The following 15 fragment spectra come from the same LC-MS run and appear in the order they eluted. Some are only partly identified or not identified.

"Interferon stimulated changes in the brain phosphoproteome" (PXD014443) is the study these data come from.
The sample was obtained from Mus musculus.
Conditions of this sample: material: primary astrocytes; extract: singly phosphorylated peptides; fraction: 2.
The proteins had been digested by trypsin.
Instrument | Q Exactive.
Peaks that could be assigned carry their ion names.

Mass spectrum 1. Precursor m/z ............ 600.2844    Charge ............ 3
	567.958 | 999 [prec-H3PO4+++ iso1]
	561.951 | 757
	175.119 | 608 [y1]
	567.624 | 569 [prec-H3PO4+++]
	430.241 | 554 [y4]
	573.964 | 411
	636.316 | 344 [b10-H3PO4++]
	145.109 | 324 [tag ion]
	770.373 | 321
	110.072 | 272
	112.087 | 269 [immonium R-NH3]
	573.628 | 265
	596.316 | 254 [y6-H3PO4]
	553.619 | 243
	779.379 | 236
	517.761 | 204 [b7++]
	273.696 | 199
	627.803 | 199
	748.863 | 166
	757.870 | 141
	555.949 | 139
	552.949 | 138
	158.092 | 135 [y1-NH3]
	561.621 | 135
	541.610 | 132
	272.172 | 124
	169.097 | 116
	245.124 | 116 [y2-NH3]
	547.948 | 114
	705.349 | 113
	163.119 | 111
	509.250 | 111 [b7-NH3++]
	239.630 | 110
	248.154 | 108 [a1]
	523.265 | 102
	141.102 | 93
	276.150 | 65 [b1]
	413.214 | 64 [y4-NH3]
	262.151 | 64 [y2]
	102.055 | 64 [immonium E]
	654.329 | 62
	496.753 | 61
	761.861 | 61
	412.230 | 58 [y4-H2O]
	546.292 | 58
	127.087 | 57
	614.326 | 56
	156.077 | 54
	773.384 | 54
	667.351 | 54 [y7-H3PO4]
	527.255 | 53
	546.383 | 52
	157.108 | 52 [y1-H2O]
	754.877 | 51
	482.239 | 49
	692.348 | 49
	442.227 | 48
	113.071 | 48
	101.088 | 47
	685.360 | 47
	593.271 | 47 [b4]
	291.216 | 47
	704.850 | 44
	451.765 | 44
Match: [+144.1021]-MTSERERAPS[+79.9663]PASR (0.98)

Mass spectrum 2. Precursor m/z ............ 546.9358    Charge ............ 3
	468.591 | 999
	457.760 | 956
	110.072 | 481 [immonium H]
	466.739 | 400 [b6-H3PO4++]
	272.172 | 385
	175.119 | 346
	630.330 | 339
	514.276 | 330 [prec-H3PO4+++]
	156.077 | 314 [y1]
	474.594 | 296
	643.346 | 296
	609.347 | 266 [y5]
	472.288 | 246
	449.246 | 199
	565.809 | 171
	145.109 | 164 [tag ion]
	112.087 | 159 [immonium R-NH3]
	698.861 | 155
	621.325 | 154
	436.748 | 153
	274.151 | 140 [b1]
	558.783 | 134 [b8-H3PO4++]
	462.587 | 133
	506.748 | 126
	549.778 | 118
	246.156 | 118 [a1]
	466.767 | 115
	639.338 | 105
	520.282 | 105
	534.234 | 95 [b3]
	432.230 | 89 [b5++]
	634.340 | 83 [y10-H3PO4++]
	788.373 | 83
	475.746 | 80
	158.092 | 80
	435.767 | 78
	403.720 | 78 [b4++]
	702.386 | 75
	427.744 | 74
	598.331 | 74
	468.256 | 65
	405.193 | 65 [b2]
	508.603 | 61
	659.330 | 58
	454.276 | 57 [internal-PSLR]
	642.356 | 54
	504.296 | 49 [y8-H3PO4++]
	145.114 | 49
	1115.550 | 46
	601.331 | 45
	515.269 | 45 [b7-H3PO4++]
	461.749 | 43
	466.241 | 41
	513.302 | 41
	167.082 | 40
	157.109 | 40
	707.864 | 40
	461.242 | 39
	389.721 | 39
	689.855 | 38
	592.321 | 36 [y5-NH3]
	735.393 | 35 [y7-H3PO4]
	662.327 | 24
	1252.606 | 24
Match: [+144.1021]-EMEK[+144.1021]GS[+79.9663]PSLRH (0.99)

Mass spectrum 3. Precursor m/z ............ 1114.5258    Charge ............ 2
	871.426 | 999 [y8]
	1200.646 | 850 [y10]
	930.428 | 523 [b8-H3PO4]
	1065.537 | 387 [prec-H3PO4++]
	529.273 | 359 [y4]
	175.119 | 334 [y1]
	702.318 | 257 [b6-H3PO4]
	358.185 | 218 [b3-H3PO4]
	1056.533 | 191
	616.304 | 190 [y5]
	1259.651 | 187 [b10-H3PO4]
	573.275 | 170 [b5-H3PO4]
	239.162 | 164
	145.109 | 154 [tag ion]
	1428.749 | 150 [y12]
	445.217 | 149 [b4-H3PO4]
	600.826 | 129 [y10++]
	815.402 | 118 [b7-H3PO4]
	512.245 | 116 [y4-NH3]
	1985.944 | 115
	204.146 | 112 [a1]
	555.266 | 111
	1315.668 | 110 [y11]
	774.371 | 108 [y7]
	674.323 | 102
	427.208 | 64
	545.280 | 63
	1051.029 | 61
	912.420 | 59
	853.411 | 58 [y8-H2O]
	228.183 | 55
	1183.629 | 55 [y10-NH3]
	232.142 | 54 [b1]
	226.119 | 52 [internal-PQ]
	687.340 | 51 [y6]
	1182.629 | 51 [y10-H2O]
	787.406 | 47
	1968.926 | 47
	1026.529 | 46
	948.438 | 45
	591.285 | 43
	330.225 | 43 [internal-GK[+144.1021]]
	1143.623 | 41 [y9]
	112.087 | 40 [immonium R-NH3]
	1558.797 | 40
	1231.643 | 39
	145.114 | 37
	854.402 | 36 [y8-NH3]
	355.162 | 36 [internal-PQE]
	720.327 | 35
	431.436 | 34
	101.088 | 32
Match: [+144.1021]-SGS[+79.9663]SQELDGK[+144.1021]PSASPQER (0.80); alternatively [+144.1021]-SGSS[+79.9663]QELDGK[+144.1021]PSASPQER (0.20)
Localization is not certain.

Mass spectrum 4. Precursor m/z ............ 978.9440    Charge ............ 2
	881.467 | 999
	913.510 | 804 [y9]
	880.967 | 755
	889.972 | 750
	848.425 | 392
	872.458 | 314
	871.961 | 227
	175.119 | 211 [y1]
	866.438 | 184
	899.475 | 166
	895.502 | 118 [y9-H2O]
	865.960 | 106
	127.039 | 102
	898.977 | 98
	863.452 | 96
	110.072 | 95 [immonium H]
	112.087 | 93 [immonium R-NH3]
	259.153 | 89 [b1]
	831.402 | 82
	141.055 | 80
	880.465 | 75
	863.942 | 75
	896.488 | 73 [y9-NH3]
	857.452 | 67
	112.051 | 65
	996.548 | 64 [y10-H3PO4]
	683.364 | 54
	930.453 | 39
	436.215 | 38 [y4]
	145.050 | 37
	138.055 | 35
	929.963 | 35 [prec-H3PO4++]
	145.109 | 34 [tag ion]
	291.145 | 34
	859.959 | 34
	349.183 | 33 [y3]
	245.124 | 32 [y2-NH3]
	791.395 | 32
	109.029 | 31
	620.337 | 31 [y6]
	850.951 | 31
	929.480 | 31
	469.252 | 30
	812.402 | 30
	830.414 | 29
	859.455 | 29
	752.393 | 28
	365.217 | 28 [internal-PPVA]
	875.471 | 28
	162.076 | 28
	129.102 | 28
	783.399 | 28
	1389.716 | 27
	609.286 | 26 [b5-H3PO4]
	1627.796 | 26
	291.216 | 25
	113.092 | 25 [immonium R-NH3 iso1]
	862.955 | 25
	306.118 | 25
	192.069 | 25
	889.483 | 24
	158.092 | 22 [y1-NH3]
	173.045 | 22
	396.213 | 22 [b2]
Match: [+144.1021]-NHS[+79.9663]GSRT[+79.9663]PPVALSSSR (0.60); alternatively [+144.1021]-NHSGS[+79.9663]RT[+79.9663]PPVALSSSR (0.40)
Localization is not certain.

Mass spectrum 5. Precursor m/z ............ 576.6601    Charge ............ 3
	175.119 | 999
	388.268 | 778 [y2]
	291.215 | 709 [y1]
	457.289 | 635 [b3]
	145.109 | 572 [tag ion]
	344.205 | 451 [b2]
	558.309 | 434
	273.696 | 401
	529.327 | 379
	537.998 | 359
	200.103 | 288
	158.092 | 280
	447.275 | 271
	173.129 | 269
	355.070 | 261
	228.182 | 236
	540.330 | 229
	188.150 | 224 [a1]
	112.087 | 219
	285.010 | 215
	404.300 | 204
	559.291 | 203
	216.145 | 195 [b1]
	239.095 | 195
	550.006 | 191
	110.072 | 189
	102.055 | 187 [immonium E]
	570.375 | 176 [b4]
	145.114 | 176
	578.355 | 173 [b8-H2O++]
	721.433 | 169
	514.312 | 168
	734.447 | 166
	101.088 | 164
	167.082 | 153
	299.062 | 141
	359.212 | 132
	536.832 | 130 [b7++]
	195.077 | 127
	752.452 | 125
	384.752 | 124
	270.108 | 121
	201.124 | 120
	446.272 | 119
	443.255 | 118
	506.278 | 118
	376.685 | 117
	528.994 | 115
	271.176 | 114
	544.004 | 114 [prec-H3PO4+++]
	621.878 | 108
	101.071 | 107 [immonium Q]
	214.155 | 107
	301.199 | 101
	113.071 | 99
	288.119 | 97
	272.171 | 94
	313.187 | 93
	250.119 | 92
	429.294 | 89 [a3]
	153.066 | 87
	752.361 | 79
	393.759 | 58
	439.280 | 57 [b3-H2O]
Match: [+144.1021]-AQIITEK[+144.1021]TS[+79.9663]PK[+144.1021] (0.70); alternatively [+144.1021]-AQIITEK[+144.1021]T[+79.9663]SPK[+144.1021] (0.20)
Localization is not certain.

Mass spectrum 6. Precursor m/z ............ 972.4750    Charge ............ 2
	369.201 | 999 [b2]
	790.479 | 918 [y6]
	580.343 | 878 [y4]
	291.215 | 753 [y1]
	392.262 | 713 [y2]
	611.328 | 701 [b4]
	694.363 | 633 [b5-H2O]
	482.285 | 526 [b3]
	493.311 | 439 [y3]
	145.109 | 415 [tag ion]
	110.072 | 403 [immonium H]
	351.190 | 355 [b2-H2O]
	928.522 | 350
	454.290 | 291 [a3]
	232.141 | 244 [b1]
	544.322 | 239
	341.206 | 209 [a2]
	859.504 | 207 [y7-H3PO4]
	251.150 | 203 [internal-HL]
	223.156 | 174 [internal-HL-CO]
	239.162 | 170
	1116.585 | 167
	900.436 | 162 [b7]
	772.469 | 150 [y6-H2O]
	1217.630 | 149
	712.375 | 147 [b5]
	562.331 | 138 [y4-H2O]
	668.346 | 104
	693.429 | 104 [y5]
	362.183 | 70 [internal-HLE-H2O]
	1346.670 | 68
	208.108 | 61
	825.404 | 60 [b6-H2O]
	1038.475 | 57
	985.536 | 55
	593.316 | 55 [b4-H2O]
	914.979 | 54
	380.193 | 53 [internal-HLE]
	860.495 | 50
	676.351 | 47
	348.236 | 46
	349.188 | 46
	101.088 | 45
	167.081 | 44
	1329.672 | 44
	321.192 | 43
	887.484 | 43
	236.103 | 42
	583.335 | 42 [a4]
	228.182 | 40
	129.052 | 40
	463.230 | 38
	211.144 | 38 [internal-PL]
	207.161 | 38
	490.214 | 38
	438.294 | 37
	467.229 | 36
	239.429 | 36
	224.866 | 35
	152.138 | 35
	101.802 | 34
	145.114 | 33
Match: [+144.1021]-SHLETMGSS[+79.9663]PLSTTK[+144.1021] (0.95)

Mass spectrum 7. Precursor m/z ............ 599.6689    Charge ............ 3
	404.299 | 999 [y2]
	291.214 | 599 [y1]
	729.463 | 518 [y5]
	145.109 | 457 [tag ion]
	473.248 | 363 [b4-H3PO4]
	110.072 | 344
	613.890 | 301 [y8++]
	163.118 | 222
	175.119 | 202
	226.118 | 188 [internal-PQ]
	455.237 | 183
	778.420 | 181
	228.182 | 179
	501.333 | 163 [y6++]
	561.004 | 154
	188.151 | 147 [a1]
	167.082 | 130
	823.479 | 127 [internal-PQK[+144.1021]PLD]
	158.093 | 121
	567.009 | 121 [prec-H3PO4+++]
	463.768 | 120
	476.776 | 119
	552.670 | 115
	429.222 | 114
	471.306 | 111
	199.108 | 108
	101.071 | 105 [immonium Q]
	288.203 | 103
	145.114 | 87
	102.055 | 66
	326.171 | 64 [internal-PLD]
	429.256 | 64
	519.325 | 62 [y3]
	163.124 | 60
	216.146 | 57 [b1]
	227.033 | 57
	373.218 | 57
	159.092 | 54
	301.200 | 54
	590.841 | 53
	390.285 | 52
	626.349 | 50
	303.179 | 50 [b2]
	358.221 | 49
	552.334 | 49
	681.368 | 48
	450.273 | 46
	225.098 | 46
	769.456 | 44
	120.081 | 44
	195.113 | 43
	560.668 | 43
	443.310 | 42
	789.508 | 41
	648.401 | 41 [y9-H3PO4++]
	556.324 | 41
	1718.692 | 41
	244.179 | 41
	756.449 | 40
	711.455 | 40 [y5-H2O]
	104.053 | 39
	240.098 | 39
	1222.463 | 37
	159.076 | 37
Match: [+144.1021]-ASTS[+79.9663]PQK[+144.1021]PLDLK[+144.1021] (0.98)

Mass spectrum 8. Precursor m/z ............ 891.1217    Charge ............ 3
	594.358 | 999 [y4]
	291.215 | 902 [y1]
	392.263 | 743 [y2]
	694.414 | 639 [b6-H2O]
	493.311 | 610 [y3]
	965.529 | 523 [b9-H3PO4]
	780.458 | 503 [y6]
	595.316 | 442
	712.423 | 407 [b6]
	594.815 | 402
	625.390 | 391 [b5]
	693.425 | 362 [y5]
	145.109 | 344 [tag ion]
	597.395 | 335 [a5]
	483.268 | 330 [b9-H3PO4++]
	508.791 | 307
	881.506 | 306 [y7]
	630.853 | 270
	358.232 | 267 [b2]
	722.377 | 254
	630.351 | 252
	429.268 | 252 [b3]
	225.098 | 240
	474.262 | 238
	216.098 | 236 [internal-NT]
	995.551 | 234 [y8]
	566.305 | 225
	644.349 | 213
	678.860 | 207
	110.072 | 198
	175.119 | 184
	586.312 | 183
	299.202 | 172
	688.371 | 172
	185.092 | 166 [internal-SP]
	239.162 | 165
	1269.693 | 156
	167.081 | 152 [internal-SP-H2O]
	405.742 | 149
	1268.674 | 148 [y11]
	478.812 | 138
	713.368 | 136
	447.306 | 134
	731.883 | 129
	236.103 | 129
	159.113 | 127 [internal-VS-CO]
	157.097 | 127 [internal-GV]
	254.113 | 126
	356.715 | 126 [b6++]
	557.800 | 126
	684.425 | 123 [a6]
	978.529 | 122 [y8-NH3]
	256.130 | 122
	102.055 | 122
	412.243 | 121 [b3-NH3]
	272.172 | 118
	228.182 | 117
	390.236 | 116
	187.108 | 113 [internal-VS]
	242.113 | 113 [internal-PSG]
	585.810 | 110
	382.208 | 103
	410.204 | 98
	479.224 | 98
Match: [+144.1021]-GRAPVSPSS[+79.9663]PSGVSSVNTSVTTTK[+144.1021] (0.80); alternatively [+144.1021]-GRAPVSPS[+79.9663]SPSGVSSVNTSVTTTK[+144.1021] (0.15)
Localization is not certain.

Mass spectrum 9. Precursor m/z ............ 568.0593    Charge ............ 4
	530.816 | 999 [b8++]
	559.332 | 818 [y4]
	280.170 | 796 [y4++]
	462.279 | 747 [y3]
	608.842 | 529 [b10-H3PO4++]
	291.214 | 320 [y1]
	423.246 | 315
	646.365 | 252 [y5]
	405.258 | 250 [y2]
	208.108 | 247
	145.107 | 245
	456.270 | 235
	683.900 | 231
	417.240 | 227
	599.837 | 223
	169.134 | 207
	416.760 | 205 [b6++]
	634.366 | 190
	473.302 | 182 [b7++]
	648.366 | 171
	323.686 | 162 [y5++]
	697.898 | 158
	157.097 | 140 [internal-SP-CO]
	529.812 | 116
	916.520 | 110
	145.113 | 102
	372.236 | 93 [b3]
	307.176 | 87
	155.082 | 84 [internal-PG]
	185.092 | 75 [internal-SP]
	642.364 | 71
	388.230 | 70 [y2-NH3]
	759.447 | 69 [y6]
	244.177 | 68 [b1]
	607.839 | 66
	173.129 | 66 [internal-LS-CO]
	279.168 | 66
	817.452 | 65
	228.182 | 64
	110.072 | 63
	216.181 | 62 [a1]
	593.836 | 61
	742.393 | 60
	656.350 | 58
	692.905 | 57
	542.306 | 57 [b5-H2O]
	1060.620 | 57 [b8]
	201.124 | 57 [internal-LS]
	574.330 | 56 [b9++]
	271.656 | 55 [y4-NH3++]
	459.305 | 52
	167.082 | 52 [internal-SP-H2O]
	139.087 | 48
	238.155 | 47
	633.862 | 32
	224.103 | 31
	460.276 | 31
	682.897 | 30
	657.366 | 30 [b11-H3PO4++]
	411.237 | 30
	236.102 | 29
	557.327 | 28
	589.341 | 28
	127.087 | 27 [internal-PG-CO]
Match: [+144.1021]-VGASTK[+144.1021]LDSS[+79.9663]PVLSPGNK[+144.1021] (0.95)

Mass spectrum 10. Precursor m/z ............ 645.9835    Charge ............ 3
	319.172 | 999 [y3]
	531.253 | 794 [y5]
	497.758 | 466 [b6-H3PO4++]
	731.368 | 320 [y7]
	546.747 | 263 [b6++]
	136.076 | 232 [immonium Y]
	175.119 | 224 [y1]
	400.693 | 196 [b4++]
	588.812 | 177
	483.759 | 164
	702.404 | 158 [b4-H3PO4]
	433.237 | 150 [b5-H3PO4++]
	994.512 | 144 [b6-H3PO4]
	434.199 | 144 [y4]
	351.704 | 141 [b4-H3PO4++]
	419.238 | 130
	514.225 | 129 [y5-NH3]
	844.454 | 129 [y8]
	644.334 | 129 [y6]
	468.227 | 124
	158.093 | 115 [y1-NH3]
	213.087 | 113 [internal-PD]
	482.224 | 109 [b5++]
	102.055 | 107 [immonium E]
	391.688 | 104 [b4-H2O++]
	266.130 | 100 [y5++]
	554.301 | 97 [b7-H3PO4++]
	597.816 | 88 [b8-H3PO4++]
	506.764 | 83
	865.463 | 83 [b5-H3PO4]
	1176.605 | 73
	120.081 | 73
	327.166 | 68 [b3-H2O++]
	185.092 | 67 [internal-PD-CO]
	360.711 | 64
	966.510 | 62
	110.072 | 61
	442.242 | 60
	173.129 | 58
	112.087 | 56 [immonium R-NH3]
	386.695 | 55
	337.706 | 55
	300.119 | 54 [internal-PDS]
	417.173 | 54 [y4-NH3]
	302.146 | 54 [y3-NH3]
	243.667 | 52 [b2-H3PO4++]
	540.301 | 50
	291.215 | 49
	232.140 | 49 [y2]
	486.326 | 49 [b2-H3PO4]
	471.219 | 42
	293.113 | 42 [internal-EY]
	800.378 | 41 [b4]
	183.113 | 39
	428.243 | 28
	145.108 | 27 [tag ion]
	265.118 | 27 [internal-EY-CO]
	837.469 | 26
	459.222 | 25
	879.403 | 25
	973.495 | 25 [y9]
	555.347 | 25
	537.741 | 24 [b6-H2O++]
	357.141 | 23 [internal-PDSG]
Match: [+144.1021]-S[+79.9663]K[+144.1021]SEYELSIPDSGR (0.98)

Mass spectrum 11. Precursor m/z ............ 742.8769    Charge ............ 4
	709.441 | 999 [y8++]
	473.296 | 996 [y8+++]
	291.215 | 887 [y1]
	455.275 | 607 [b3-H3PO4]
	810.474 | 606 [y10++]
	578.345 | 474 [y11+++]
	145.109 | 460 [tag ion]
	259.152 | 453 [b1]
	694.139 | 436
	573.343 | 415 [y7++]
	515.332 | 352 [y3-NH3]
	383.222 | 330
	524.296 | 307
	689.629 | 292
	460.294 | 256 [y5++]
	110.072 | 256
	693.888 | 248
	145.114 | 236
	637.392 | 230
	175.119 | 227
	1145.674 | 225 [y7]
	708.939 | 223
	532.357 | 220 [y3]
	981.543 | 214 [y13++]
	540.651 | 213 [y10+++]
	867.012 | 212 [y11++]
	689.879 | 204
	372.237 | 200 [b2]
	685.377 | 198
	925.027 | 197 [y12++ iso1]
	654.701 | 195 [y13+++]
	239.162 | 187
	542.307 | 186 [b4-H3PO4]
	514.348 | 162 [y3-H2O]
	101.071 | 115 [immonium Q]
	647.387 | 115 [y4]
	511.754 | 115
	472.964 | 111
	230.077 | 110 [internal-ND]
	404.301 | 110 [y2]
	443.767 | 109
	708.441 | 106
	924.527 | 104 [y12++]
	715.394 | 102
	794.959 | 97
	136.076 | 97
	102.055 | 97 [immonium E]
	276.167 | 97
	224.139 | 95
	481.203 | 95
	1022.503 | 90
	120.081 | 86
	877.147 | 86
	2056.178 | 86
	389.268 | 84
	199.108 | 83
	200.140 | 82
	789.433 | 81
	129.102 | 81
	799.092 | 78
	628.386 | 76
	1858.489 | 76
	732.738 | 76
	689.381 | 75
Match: [+144.1021]-NLT[+79.9663]SS[+79.9663]SLNDISDK[+144.1021]PEK[+144.1021]DQLK[+144.1021] (0.40); alternatively [+144.1021]-NLT[+79.9663]SSS[+79.9663]LNDISDK[+144.1021]PEK[+144.1021]DQLK[+144.1021] (0.35); alternatively [+144.1021]-NLTS[+79.9663]S[+79.9663]SLNDISDK[+144.1021]PEK[+144.1021]DQLK[+144.1021] (0.10); alternatively [+144.1021]-NLTS[+79.9663]SS[+79.9663]LNDISDK[+144.1021]PEK[+144.1021]DQLK[+144.1021] (0.05)
Localization is not certain.

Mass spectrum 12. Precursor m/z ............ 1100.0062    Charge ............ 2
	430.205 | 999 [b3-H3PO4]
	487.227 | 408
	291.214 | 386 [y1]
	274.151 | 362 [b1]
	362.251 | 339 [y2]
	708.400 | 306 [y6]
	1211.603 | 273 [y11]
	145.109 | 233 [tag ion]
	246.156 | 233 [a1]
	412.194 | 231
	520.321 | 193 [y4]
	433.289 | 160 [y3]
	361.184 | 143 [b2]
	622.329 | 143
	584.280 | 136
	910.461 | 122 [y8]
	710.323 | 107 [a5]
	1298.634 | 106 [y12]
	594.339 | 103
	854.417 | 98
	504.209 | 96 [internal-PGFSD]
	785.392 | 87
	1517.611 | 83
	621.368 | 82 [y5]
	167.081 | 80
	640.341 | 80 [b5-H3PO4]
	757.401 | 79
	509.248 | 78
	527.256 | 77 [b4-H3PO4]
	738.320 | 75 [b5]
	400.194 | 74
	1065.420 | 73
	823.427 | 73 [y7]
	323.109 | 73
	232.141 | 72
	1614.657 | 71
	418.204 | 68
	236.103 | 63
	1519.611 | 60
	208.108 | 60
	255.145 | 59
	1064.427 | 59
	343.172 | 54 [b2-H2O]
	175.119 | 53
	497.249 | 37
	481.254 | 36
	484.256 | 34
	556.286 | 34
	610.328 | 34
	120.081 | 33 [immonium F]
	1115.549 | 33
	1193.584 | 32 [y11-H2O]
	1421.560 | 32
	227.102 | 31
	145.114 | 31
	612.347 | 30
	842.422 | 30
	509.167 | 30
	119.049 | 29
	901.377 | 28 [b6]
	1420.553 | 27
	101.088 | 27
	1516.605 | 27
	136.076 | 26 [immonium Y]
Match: [+144.1021]-ESS[+79.9663]PLYSPGFSDSTSAAK[+144.1021] (0.99)

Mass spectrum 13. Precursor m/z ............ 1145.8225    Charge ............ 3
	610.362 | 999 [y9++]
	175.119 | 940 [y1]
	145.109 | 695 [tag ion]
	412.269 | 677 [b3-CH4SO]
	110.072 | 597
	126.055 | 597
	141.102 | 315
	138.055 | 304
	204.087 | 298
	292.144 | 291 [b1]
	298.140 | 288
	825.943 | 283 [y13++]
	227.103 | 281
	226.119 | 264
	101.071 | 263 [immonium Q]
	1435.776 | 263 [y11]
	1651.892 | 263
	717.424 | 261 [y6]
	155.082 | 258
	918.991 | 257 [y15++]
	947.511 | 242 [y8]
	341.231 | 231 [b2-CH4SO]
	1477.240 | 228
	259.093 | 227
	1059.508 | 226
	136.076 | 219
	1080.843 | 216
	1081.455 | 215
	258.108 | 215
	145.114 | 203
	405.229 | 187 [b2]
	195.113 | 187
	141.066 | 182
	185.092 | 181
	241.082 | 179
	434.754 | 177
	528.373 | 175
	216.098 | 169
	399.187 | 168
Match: [+144.1021]-M[+15.9949]LAES[+79.9663]DDS[+79.9663]GDEESVSQTDK[+144.1021]TELQSTLR (0.70); alternatively [+144.1021]-M[+15.9949]LAES[+79.9663]DDSGDEES[+79.9663]VSQTDK[+144.1021]TELQSTLR (0.10)
Localization is not certain.

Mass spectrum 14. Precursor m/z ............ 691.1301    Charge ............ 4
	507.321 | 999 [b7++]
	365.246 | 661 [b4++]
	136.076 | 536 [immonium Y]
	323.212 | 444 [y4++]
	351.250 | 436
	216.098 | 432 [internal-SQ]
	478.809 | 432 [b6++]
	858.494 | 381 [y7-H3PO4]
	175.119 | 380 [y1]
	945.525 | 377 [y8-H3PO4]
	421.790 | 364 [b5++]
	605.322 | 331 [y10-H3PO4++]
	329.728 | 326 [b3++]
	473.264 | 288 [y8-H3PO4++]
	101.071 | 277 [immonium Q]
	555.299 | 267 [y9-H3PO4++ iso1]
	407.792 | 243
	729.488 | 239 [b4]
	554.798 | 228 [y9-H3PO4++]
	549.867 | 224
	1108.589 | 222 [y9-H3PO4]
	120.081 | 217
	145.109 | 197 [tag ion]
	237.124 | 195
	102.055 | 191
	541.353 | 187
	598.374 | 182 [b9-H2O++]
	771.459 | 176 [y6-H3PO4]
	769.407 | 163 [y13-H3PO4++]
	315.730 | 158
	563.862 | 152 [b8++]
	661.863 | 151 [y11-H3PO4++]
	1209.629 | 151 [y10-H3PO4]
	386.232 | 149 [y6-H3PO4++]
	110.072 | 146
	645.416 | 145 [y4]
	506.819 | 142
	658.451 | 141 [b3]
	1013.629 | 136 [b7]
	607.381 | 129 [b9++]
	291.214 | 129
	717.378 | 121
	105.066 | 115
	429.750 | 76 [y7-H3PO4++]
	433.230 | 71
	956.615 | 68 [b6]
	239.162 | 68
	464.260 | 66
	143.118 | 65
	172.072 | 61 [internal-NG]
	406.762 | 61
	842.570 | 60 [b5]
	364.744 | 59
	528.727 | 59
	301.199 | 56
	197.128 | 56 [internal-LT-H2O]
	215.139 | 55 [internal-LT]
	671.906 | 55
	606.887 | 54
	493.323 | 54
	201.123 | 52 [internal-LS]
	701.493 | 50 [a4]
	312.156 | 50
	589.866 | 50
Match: [+144.1021]-LK[+144.1021]QALNGLSQLTYSSGS[+79.9663]PTK[+144.1021]R (0.99)

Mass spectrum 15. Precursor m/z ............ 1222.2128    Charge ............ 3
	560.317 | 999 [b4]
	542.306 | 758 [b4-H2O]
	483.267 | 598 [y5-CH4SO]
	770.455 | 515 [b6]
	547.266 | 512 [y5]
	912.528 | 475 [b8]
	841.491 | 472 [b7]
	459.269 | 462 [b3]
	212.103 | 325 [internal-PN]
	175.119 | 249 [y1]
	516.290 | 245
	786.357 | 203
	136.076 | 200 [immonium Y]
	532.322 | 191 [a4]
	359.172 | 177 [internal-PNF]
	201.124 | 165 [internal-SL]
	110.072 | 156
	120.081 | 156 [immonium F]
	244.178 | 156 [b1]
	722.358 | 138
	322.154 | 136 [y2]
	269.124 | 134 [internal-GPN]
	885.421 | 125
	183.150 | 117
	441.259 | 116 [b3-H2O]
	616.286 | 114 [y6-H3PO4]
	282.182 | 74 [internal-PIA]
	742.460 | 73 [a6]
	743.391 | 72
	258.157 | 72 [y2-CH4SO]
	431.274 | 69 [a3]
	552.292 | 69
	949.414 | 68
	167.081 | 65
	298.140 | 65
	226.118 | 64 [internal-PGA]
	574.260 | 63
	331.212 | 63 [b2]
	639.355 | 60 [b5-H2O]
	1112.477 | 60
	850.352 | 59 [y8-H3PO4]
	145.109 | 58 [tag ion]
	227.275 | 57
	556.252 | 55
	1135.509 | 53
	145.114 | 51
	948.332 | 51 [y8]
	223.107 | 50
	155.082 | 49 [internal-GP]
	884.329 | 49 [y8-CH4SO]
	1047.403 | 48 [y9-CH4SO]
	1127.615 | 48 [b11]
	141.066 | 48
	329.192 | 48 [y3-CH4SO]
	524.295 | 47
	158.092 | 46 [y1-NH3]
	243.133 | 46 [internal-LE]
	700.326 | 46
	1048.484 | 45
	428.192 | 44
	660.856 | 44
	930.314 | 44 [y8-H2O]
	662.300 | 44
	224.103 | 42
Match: [+144.1021]-VSQTPIAAGTGPNFSLSDLESSSYYSM[+15.9949]S[+79.9663]PGAM[+15.9949]R (0.85)